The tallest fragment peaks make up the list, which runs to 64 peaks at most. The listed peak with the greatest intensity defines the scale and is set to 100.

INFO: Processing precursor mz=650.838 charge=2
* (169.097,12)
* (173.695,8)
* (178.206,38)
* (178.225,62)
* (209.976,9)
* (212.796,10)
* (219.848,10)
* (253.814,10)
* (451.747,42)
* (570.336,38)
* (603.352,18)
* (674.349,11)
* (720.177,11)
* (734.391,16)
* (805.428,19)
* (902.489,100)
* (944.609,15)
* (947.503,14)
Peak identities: 603.352 = y4, 734.391 = y5 +M, 805.428 = y6 +A, 451.747 = y7^2 +P, 169.097 = internal PA
Proposed sequence: (pyro)-QSSLPAMSK(gg)VR
Probability correct: 90%
PTMs: cyclisation to pyroglutamate on the N-terminus and a diglycine remnant of ubiquitin on K9; Molecular formula: C54H93N17O18S; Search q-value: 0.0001; Organism: Homo sapiens; Measured neutral mass: 1299.661 Da

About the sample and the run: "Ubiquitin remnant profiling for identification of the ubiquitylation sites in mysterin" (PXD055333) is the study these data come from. Organism of origin: Homo sapiens. Sample details: strain: HEK293T; material: cells; genotype: mysterin RING finger and ATPase mutant (H4014N/K2426A/K2775A) overexpression; extract: K-ε-GG ubiquitin remnant peptide enrichment. The enzyme used for digestion was trypsin. Fragment spectra were generated by HCD and measured on Orbitrap Fusion Lumos.